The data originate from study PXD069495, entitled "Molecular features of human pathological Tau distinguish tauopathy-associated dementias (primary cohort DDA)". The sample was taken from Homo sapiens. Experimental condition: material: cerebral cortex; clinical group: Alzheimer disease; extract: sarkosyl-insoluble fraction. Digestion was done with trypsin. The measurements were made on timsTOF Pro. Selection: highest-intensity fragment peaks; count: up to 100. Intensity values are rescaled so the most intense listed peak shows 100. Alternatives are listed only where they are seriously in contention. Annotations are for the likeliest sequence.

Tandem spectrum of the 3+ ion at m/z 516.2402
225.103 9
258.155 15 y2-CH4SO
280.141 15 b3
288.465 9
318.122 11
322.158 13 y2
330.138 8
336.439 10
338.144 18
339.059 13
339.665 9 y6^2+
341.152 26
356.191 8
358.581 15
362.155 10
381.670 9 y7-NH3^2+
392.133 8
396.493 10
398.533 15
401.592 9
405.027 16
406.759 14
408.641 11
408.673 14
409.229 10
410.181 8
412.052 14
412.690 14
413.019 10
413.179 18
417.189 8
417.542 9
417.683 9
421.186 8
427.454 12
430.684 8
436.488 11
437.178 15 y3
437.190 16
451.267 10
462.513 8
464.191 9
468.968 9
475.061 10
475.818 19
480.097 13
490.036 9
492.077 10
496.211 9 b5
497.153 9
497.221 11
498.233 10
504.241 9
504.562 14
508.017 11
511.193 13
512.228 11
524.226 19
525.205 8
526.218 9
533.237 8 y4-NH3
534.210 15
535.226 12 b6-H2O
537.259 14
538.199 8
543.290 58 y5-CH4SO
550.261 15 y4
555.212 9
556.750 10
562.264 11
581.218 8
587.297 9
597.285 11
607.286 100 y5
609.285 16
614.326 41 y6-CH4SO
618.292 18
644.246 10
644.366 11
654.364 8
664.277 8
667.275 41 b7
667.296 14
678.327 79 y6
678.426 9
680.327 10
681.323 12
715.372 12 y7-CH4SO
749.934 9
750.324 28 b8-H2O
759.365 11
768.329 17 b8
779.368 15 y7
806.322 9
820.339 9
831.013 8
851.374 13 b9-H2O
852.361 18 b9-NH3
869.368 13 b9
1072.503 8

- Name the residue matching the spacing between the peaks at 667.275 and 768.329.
  Delta = 101.054; match: threonine (T) (residue mass 101.048).

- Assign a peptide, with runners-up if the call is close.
  1) AAHSEGNTTAGLDM[Oxidation]R (prob. 0.99)

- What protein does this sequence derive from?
  T-complex protein 1 subunit beta (CCT2, P78371), residues 467 to 481.

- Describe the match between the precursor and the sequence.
  By calculation the m/z is 516.2353, which means an error of +9.4 ppm.